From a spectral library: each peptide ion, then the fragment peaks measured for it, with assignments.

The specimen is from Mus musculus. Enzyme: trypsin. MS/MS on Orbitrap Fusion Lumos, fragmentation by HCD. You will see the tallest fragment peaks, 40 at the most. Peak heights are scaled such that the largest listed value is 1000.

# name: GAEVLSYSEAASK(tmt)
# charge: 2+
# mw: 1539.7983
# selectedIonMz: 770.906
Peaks
1184.635:381 y(9)
1166.626:79 y(9)-18
1071.551:1000 y(8)
1053.542:108 y(8)-18
984.519:634 y(7)
821.456:983 y(6)
803.446:61 y(6)-18
738.906:78
734.424:349 y(5)
716.414:55 y(5)-18
706.876:50 y(11)^2+
605.382:692 y(4)
603.374:55
602.371:51
534.345:569 y(3)
490.193:72
475.219:49
473.167:88
463.308:668 y(2)
442.265:49
376.276:440 y(1)
376.150:62
371.192:82
357.177:210 b(4)
345.140:66
329.182:155 a(4)
327.130:95
326.171:76
316.129:51
300.155:76 int AEV
273.087:56
258.108:634 b(3)
230.170:395 tag ion
229.118:89 int EV
223.107:73
201.123:104 int LS
201.087:102 int AE
183.113:102 int LS-18
178.201:195
136.076:101 Imm-Y
END
Confidence: confident

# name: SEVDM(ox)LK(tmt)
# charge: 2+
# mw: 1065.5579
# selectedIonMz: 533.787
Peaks
850.489:44 y(5)
786.492:218 y(5)-64
751.421:296 y(4)
733.410:28 y(4)-18
687.424:841 y(4)-64
669.413:70
653.381:39
636.395:171 y(3)
589.386:33
572.397:443 y(3)-64
545.373:38
499.344:87
490.318:45
489.360:800 y(2)
431.177:39 b(4)
393.750:85
384.745:68
377.146:33
376.276:1000 y(1)
362.138:65 int VDM(ox)
344.216:137
335.210:63
330.270:28
318.702:32
316.150:34 b(3)
298.140:31 b(3)-18
286.702:112
263.070:153 int DM(ox)
234.123:28
233.132:33
230.170:285 tag ion
217.082:725 b(2)
215.103:59 int VD
208.108:32
199.071:42 b(2)-18
189.087:500 a(2)
182.045:113
178.202:148
171.076:115
154.050:78
END
Confidence: confident